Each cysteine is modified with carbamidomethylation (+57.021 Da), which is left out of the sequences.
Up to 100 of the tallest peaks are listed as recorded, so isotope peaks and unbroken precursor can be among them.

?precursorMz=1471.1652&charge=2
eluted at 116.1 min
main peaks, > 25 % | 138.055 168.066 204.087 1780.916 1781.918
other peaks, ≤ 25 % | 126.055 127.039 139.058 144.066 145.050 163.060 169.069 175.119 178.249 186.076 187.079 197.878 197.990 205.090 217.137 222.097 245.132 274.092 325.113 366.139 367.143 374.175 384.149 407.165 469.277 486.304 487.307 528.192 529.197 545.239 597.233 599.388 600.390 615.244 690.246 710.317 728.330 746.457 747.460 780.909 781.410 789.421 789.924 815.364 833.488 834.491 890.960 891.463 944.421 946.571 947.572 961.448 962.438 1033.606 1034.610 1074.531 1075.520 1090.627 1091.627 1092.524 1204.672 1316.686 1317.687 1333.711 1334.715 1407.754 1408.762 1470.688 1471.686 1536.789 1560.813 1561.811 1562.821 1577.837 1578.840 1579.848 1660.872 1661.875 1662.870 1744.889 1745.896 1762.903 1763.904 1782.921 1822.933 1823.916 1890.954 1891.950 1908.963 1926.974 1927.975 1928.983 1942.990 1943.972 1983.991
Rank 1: MIEN[+1362.4808]GSLSFLPTLR via the M+1 peak (fairly high)
Formula: C122H202N20O60S
Theoretical neutral mass: 2939.3091 Da
Bonds covered: 10 of 13
Observed mass: 2940.316 Da (M+1 peak)
Order taken from the database: M1-I2, P11-L13
Annotated peaks: 175.119 -> y1, 486.304 -> y4, 599.388 -> y5, 746.457 -> y6, 833.488 -> y7, 946.571 -> y8, 1033.606 -> y9, 1090.627 -> y10, 1204.672 -> y11, 1333.711 -> y12, 245.132 -> b2, 1316.686 -> y12-NH3, 1075.520 -> b10-NH3, 217.137 -> a2, 138.055 -> HexNAc fragment oxonium, 144.066 -> HexNAc fragment oxonium, 168.066 -> HexNAc-2H2O oxonium, 186.076 -> HexNAc-H2O oxonium, 204.087 -> HexNAc oxonium, 366.139 -> HexHexNAc oxonium, 528.192 -> Hex2HexNAc oxonium, 789.421 -> Y0²⁺, 890.960 -> Y1²⁺, 1577.837 -> Y0, 1780.916 -> Y1, 1926.974 -> Y1+Fuc, 139.058 -> HexNAc fragment oxonium isotope, 169.069 -> HexNAc-2H2O oxonium isotope, 187.079 -> HexNAc-H2O oxonium isotope, 205.090 -> HexNAc oxonium isotope, 367.143 -> HexHexNAc oxonium isotope, 487.307 -> y4 isotope, 529.197 -> Hex2HexNAc oxonium isotope, 600.390 -> y5 isotope, 747.460 -> y6 isotope, 789.924 -> Y0²⁺ isotope, 834.491 -> y7 isotope, 891.463 -> Y1²⁺ isotope, 947.572 -> y8 isotope, 1034.610 -> y9 isotope, 1091.627 -> y10 isotope, 1317.687 -> y12-NH3 isotope, 1334.715 -> y12 isotope, 1578.840 -> Y0 isotope, 1579.848 -> Y0 2nd isotope, 1781.918 -> Y1 isotope, 1782.921 -> Y1 2nd isotope, 1927.975 -> Y1+Fuc isotope, 1928.983 -> Y1+Fuc 2nd isotope

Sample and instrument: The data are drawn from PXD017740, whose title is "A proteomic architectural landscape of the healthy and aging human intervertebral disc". Species of origin: Homo sapiens. Spatial proteomics of human lumbar intervertebral discs from a young and an aged cadaver, sampling 11 locations (outer and inner annulus fibrosus, nucleus pulposus and transition zone) across three disc levels to build a reference proteome and describe age-related changes. Conditions of this sample: material: intervertebral disc; extract: 4M guanidine hydrochloride extract, tryptic peptides; fraction: high pH reversed-phase fraction 2. Proteolysis: trypsin. Acquisition details: instrument Orbitrap Fusion Lumos, fragmentation HCD.